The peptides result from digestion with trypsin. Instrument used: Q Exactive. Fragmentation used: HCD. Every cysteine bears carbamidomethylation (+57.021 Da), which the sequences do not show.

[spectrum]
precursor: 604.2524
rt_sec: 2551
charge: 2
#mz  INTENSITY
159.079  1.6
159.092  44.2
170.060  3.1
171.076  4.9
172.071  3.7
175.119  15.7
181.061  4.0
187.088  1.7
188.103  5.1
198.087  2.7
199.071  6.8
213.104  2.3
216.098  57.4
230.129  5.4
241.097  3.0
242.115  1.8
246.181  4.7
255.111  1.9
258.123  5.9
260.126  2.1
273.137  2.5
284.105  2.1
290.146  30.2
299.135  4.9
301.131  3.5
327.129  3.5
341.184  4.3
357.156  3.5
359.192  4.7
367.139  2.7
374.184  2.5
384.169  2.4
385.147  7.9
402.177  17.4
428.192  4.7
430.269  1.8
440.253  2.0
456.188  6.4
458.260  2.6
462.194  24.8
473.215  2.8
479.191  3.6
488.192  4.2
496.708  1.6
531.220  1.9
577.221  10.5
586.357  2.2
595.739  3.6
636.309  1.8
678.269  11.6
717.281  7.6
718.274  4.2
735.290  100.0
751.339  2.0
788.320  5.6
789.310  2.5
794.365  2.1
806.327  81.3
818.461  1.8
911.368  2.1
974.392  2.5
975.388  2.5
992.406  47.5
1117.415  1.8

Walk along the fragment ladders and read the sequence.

The precursor m/z of 604.2524 at charge 2+ translates to a neutral mass of 1206.490 Da.

y ladder, read from the C-terminal end, beginning with water plus a proton (19.018):
y1 175.119: +156.101 = R
y2 290.146: +115.027 = D
y4 462.194: +172.048 = maybe D + G; order not shown
y5 577.221: +115.027 = D
y6 678.269: +101.048 = T
y7 735.290: +57.021 = G
y8 806.327: +71.037 = A
y9 992.406: +186.079 = W
How far from the last y ion to MH+? 215.09 = maybe N + T, or Q + S; order not shown

b-ion ladder, read starting at the N-terminus, from a single proton (1.007):
b2 216.098: +215.091 = maybe N + T, or Q + S; order not shown
b3 402.177: +186.079 = W
b4 473.215: +71.038 = A

Result: [gap 215.091]WAGTD[gap 172.048]DR, incomplete where a mass is shown.

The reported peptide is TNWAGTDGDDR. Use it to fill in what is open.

215.091: TN, 215.091 by calculation
172.048: GD, 172.048 by calculation
Total: 1206.490 Da calculated, 1206.490 Da from the precursor.

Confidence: high
Fragment ions:
159.092  Imm-W
175.119  y1
188.103  a2
198.087  b2-H2O
199.071  b2-NH3
216.098  b2
230.129  int WA-CO
258.123  int WA
273.137  int NW-CO
290.146  y2
301.131  int NW
374.184  a3
384.169  b3-H2O
385.147  b3-NH3
402.177  b3
456.188  b4-NH3
462.194  y4
473.215  b4
488.192  y9-NH3(2+)
496.708  y9(2+)
577.221  y5
595.739  precursor-NH3(2+)
678.269  y6
717.281  y7-H2O
735.290  y7
788.320  y8-H2O
806.327  y8
974.392  y9-H2O
975.388  y9-NH3
992.406  y9